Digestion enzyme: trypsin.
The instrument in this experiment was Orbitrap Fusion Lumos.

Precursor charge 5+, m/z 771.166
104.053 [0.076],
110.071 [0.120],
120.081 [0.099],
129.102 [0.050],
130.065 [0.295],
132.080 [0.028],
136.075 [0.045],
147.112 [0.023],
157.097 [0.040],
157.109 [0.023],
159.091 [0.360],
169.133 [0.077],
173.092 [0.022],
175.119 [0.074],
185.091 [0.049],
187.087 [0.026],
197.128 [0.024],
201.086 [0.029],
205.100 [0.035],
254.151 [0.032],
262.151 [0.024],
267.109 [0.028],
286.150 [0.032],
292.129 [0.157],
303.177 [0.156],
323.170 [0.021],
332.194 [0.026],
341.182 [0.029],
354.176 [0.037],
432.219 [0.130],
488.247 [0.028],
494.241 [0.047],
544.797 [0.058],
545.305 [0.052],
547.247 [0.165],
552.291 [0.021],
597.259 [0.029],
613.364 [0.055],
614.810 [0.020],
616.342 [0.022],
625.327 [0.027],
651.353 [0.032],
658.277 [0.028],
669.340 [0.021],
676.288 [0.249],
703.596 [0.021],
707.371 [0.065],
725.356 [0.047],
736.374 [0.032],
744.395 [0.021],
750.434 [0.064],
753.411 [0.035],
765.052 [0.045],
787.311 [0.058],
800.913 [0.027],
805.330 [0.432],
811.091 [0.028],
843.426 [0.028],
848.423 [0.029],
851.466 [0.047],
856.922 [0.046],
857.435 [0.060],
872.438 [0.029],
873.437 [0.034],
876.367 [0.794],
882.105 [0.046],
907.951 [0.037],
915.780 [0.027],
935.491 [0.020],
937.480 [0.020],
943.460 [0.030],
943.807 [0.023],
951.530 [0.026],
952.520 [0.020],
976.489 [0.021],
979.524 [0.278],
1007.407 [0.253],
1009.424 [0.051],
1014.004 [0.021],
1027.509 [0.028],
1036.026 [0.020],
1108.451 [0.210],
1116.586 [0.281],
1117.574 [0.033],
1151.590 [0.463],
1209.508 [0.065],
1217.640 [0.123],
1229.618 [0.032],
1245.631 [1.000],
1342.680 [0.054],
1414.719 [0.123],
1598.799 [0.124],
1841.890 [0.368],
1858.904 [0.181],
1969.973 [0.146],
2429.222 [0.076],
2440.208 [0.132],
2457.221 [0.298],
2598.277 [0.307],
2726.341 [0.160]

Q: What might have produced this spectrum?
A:
- RPPNSVVTQHEPAGQNEKPVGSFWTTMAEEDEQR - confident

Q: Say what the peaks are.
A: 104.05 (M immonium), 110.07 (H immonium), 120.08 (F immonium), 129.10 (internal VG-CO), 157.10 (internal VG), 157.11 (y1-H2O+), 159.09 (W immonium), 169.13 (internal PV-CO), 173.09 (internal AE-CO), 175.12 (y1+), 197.13 (internal PV), 201.09 (internal AE), 254.15 (internal PVG), 267.11 (internal HE), 286.15 (y2-NH3+), 292.13 (internal GSF), 303.18 (y2+), 341.18 (internal PVGS), 354.18 (internal PAGQ), 432.22 (y3+), 488.25 (internal PVGSF), 547.25 (y4+), 552.29 (b5+), 597.26 (internal PAGQNE), 614.81 (b11-NH3++), 651.35 (b6+), 658.28 (y5-H2O+), 676.29 (y5+), 707.37 (b13++), 750.43 (b7+), 787.31 (y6-H2O+), 805.33 (y6+), 851.47 (b8+), 856.92 (b16++), 876.37 (y7+), 951.53 (a9+), 976.49 (b18-H2O++), 979.52 (b9+), 1007.41 (y8+), 1108.45 (y9+), 1116.59 (b10+), 1209.51 (y10+), 1217.64 (a11+), 1245.63 (b11+), 1342.68 (b12+), 1598.80 (b15+), 1841.89 (b17+), 1969.97 (b18+), 2429.22 (a23+), 2440.21 (b23-NH3+), 2457.22 (b23+), 2726.34 (b25-H2O+)